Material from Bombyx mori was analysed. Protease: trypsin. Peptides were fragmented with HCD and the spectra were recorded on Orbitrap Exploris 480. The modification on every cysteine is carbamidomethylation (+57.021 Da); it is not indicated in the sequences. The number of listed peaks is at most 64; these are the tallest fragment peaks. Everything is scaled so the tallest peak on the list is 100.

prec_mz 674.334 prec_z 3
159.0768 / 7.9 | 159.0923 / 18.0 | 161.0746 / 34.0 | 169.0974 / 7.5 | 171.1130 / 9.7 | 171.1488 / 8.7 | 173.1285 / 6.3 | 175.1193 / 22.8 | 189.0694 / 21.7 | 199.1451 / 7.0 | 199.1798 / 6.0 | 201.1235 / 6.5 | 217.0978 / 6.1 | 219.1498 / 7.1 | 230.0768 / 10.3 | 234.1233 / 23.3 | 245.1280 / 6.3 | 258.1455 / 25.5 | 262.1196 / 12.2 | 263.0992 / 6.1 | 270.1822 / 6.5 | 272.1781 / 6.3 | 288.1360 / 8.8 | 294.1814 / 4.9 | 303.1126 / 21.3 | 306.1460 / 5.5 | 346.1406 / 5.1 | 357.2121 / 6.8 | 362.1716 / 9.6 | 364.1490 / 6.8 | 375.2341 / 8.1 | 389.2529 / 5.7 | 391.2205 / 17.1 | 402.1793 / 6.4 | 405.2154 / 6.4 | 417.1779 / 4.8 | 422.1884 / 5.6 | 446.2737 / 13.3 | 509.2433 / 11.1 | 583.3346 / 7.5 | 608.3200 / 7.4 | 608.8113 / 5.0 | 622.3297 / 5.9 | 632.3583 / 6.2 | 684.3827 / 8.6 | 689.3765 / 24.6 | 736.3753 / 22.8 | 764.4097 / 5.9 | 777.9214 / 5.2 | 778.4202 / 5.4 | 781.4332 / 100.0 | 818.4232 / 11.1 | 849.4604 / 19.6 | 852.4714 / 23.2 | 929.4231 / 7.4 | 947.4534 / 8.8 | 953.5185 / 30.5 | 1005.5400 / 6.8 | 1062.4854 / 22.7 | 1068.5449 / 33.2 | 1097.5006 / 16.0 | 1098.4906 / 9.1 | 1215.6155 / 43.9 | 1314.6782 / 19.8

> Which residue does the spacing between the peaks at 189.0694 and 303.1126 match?
Delta = 114.0432; match: asparagine (N) (residue mass 114.0429).

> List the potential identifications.
GMNFSAVVFDTAPTGHTLR (98%)

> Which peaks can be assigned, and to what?
SA internal (159.08) | a2 (161.07) | AP internal (169.10) | AV internal (171.11) | VV-CO internal (171.15) | y1 (175.12) | b2 (189.07) | VV internal (199.15) | NF-CO internal (234.12) | SAV internal (258.15) | NF internal (262.12) | AVV internal (270.18) | FSA-H2O internal (288.14) | b3 (303.11) | FSA internal (306.15) | FDT-H2O internal (346.14) | SAVV internal (357.21) | VFD internal (362.17) | FDT internal (364.15) | y3 (389.25) | y7²⁺ (391.22) | FSAV internal (405.22) | y5 (583.33) | y6 (684.38) | y7-NH3 (764.41) | y7 (781.43) | y8 (852.47) | y9 (953.52) | y10 (1068.54) | y11 (1215.62) | y12 (1314.68)

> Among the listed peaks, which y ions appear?
y1, y3, y5, y6, y7, y8, y9, y10, y11 and y12.

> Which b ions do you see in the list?
b2 and b3.

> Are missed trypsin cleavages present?
None.

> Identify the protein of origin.
ATPase ASNA1 homolog (101735717, A0A8R2AV96), residues 144 to 162.